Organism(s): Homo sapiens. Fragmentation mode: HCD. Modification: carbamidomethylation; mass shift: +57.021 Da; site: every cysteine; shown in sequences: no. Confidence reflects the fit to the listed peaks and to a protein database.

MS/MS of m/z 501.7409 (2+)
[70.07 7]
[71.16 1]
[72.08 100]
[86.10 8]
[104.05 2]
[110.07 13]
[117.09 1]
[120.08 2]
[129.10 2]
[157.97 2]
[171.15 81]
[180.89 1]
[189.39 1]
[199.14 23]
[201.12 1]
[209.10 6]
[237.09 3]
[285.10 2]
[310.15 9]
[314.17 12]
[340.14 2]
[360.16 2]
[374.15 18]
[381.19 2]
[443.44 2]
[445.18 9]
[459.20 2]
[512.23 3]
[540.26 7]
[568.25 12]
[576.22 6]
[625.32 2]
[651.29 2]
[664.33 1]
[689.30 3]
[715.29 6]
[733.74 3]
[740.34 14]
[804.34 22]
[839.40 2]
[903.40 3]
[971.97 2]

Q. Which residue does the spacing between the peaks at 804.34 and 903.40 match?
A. The gap comes to 99.06. The residue that fits is valine (V), residue mass 99.07.

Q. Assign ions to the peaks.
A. 72.08 imm(V), 171.15 a2+, 199.14 b2+, 804.34 y7+, 374.15 y3+, 740.34 y7-CH4SO+, 110.07 imm(H), 314.17 b3+, 445.18 y4+, 310.15 y3-CH4SO+, 86.10 imm(L/I), 576.22 y5+, 209.10 internal AH, 689.30 y6+, 512.23 y5-CH4SO+, 237.09 y2+, 903.40 y8+, 340.14 internal MAH, 360.16 internal DLM, 285.10 internal HM[+15.9949], 104.05 imm(M)

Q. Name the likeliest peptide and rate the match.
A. VVDLMAHM[+15.9949]A - 99%